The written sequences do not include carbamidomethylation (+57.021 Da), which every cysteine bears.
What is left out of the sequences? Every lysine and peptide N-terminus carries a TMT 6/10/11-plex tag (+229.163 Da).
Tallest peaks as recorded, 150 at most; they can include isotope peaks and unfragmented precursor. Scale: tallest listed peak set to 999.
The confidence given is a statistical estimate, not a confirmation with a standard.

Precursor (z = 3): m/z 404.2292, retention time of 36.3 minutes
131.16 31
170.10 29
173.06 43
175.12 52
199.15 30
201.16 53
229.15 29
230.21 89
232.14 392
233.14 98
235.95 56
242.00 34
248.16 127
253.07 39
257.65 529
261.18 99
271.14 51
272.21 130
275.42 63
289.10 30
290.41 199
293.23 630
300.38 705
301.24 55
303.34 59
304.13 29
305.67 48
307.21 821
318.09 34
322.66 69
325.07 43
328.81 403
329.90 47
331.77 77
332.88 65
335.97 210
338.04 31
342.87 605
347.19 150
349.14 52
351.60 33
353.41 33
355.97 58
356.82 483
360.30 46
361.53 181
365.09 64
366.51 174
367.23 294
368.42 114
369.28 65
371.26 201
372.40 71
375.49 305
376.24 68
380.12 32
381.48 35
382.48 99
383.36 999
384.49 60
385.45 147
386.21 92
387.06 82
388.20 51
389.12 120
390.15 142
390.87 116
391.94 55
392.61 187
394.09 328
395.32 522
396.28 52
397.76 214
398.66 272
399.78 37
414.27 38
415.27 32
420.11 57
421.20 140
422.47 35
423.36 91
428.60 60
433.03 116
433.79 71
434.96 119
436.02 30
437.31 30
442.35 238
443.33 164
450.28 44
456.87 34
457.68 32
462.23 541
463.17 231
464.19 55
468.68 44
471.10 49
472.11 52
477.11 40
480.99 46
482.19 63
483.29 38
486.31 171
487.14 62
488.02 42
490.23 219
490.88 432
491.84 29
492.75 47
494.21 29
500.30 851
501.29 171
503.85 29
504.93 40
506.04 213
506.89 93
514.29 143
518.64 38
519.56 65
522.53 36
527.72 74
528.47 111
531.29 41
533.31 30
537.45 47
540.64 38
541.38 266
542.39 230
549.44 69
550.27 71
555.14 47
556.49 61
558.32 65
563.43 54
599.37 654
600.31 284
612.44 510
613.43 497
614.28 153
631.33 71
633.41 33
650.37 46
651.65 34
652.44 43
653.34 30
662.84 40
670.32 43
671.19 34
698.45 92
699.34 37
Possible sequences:
* LVVAHDDGR (99%)
Monoisotopic mass: 1209.6669 Da
Precursor mass error: -0.9 ppm
Backbone bonds with an ion: 8 of 8
Species: Mus musculus
Peptide ends: one end was not made by the enzyme
Peak identities: 175.12 is y1, 232.14 is y2, 347.19 is y3, 462.23 is y4, 599.37 is y5, 300.38 is y5 2+, 670.32 is y6, 385.45 is y7 2+, 434.96 is y8 2+, 442.35 is b2, 541.38 is b3, 612.44 is b4, 307.21 is b4 2+, 375.49 is b5 2+, 433.03 is b6 2+, 490.23 is b7 2+, 463.17 is y4 M+1, 600.31 is y5 M+1

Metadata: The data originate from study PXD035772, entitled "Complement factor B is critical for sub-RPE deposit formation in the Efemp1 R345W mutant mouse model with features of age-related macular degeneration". This one is from Mus musculus. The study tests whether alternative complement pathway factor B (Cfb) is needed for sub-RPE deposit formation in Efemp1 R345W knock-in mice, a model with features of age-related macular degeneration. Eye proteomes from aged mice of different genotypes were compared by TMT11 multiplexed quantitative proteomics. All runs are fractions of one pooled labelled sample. The protease here was trypsin. Instrument: Orbitrap Fusion Lumos (fragmentation by CID). Fragment m/z values are accurate only to about 0.5.